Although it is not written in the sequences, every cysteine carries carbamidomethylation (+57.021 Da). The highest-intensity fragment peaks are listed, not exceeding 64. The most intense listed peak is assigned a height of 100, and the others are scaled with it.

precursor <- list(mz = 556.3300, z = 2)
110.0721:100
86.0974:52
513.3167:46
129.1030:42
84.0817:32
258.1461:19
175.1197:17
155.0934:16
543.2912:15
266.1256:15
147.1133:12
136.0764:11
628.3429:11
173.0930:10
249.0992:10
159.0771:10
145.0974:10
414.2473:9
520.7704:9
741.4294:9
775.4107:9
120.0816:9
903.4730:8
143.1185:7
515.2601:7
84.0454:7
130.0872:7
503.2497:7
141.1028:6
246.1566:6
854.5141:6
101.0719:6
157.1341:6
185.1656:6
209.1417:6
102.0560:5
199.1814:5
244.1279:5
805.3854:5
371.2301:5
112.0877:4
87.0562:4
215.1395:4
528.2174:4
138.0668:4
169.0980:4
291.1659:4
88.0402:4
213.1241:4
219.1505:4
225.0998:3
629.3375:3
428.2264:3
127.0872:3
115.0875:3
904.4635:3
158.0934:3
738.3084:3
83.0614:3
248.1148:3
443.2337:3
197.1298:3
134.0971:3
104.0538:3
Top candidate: TGVILISHGSK
Confidence: confident, 99%
Next best: none found
Modified residues: none
Calculated monoisotopic mass: 1110.6397 Da
Mass error: +5.2 ppm
Explained intensity: 48%
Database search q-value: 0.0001
Neutral mass: 1110.645 Da
Matched peaks: K-NH3 immonium = 84.0817 | L/I immonium = 86.0974 | H immonium = 110.0721 | y1-H2O+ = 129.1030 | y1-NH3+ = 130.0872 | y1+ = 147.1133 | b2+ = 159.0771 | b3+ = 258.1461 | y3+ = 291.1659 | b4+ = 371.2301 | y4+ = 428.2264 | y5+ = 515.2601 | y6+ = 628.3429 | y7+ = 741.4294 | y8+ = 854.5141

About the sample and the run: Species in the dataset: Candidatus Kuenenia stuttgartensis and Candidatus Brocadia sapporoensis. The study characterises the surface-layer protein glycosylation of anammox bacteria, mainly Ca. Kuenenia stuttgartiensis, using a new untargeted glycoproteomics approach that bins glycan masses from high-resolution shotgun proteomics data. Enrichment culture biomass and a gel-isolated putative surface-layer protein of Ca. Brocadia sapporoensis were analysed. Sample conditions: material: enrichment culture biomass. The digesting enzyme was trypsin. Acquisition: HCD on Q Exactive.